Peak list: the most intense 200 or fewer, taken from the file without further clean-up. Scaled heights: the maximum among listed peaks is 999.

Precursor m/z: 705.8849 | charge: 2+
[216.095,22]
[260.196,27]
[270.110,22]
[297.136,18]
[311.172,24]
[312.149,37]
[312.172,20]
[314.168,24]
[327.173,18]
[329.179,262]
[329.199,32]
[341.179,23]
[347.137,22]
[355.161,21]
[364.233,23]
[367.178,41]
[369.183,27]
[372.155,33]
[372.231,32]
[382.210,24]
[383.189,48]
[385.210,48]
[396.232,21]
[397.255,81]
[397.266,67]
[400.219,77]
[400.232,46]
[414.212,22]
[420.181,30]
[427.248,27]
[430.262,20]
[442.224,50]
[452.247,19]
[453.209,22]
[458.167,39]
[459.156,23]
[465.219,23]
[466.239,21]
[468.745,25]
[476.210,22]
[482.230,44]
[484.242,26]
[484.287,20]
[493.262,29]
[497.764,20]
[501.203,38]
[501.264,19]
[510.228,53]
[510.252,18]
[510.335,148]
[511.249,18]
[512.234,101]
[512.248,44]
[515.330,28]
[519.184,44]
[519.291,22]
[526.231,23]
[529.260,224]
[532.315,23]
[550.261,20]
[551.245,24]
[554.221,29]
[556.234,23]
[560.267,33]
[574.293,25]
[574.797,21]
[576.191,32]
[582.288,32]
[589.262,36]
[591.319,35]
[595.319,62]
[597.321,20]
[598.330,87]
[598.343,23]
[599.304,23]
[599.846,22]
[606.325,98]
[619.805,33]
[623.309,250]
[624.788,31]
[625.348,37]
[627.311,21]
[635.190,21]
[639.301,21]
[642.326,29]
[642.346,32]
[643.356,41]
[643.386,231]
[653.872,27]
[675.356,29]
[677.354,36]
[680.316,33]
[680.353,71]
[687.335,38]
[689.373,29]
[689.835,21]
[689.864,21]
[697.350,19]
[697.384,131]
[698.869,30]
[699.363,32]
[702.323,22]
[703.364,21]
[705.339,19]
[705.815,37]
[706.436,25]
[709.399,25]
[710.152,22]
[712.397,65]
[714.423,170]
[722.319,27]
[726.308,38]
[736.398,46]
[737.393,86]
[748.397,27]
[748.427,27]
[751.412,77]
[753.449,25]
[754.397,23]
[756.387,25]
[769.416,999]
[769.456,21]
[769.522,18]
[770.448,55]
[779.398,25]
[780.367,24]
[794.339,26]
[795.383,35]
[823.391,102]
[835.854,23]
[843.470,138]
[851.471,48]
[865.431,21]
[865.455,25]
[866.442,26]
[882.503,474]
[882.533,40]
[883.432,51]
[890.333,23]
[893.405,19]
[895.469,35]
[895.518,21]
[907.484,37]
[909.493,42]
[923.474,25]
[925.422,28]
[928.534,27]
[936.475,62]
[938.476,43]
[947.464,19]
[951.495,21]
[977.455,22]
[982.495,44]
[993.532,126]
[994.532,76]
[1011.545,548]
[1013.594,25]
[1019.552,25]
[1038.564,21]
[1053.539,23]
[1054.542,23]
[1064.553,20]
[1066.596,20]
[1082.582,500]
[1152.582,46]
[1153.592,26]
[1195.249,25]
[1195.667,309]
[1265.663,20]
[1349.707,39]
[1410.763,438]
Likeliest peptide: SQLAEIGSDIHIK
Certainty: very high
Close rivals: n/a
Monoisotopic mass: 1409.7514 Da
Precursor error: +2.7 ppm
Bond coverage: 9 of 12
Peak labels: 260.196 is y2 +IK; 397.255 is y3 +H; 510.335 is y4 +I; 712.397 is y6 +SD; 769.416 is y7 +G; 385.210 is y7 2+; 882.503 is y8 +I; 1011.545 is y9 +E; 1082.582 is y10 +A; 1195.667 is y11 +L; 598.330 is y11 2+; 216.095 is b2 +SQ; 329.179 is b3 +L; 400.219 is b4 +A; 529.260 is b5 +E; 642.346 is b6 +I; 699.363 is b7 +G; 751.412 is y7-H2O; 993.532 is y9-H2O; 497.764 is y9-NH3 2+; 311.172 is b3-H2O; 382.210 is b4-H2O; 383.189 is b4-NH3; 511.249 is b5-H2O; 512.234 is b5-NH3; 501.264 is a5; 1410.763 is parent; 314.168 is int. LAE; 364.233 is int. IHI; 453.209 is int. SDIH; 994.532 is y9-H2O 13C

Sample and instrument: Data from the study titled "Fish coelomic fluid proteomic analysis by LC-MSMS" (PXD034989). The proteins underwent trypsin digestion. Recorded on timsTOF Pro.